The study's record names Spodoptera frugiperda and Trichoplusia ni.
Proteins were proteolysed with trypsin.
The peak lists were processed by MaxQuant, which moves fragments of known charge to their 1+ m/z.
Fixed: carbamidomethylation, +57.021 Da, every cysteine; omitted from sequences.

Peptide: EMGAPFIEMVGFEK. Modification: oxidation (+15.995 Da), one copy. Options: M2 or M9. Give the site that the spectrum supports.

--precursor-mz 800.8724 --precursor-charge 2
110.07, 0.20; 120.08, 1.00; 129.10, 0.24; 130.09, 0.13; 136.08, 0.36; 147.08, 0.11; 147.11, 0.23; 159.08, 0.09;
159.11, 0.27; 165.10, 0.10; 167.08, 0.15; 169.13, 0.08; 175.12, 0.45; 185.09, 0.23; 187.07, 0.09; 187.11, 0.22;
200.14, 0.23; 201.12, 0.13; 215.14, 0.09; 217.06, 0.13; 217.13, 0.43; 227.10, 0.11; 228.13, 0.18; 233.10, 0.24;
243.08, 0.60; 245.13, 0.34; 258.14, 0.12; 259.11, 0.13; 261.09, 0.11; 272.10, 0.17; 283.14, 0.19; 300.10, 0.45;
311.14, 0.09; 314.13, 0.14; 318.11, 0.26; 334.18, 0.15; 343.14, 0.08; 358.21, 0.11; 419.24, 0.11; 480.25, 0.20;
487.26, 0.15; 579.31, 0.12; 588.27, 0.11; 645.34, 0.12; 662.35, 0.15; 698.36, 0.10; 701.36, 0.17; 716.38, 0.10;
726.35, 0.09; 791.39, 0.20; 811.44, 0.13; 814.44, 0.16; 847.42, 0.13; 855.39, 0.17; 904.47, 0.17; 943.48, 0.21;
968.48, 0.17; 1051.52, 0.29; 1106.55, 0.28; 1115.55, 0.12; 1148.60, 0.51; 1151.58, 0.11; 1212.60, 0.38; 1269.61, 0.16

Result: site M9, EMGAPFIEM[Oxidation]VGFEK. The ion evidence from b(3) at 318.11, y(8) at 968.48 and y(10) at 1212.60 matches a modified M9 and not a modification on M2.

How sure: 99%
Assigned peaks: F immonium = 120.08, y(1)-H2O = 129.10, y(1)-NH3 = 130.09, y(1) = 147.11, a(2) = 233.10, b(2)-H2O = 243.08, y(2)-H2O = 258.14, b(2) = 261.09, b(3)-H2O = 300.10, b(3) = 318.11, internal PFI = 358.21, y(4) = 480.25, internal PFIE = 487.26, y(5) = 579.31, y(6)-CH4SO = 662.35, y(6) = 726.35, y(7)-CH4SO = 791.39, y(7) = 855.39, y(8)-CH4SO = 904.47, y(8) = 968.48, y(9) = 1115.55, y(10)-CH4SO = 1148.60, y(10) = 1212.60